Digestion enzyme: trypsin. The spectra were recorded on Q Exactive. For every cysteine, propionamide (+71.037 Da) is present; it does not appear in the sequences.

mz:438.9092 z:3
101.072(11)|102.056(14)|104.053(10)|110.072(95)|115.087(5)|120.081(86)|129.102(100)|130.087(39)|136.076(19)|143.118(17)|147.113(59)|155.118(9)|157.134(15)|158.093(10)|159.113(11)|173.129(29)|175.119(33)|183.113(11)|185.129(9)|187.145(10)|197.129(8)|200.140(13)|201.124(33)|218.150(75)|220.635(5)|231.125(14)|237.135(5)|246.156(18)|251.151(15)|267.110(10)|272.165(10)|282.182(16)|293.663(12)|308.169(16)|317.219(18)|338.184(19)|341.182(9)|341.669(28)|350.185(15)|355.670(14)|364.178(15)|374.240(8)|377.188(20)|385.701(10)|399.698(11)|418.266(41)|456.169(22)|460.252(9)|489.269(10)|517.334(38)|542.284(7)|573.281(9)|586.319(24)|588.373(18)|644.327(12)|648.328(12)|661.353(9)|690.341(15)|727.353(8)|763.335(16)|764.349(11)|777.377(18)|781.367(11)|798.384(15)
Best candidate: FKHENAAVTVAK
How sure: very high
PTMs: none
Molecular formula: C59H95N17O17
Calculated monoisotopic mass: 1313.7092 Da
Error: -2.6 ppm
Cleavages seen: 6 of 11
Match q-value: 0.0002
Annotation:
101.072(11) ?|102.056(14) imm(E)|104.053(10) ?|110.072(95) imm(H)|115.087(5) ?|120.081(86) imm(F)|129.102(100) y1-H2O|130.087(39) y1-NH3|136.076(19) ?|143.118(17) ?|147.113(59) y1|155.118(9) ?|157.134(15) ?|158.093(10) ?|159.113(11) y3++|173.129(29) ?|175.119(33) ?|183.113(11) ?|185.129(9) ?|187.145(10) ?|197.129(8) ?|200.140(13) y2-H2O|201.124(33) y2-NH3|218.150(75) y2|220.635(5) ?|231.125(14) ?|237.135(5) ?|246.156(18) ?|251.151(15) ?|267.110(10) int. HE|272.165(10) ?|282.182(16) ?|293.663(12) ?|308.169(16) ?|317.219(18) y3|338.184(19) ?|341.182(9) ?|341.669(28) ?|350.185(15) ?|355.670(14) b6-NH3++|364.178(15) b6++|374.240(8) ?|377.188(20) ?|385.701(10) ?|399.698(11) b7++|418.266(41) y4|456.169(22) ?|460.252(9) ?|489.269(10) ?|517.334(38) y5|542.284(7) ?|573.281(9) ?|586.319(24) ?|588.373(18) y6|644.327(12) ?|648.328(12) ?|661.353(9) ?|690.341(15) ?|727.353(8) b6|763.335(16) ?|764.349(11) ?|777.377(18) ?|781.367(11) b7-NH3|798.384(15) b7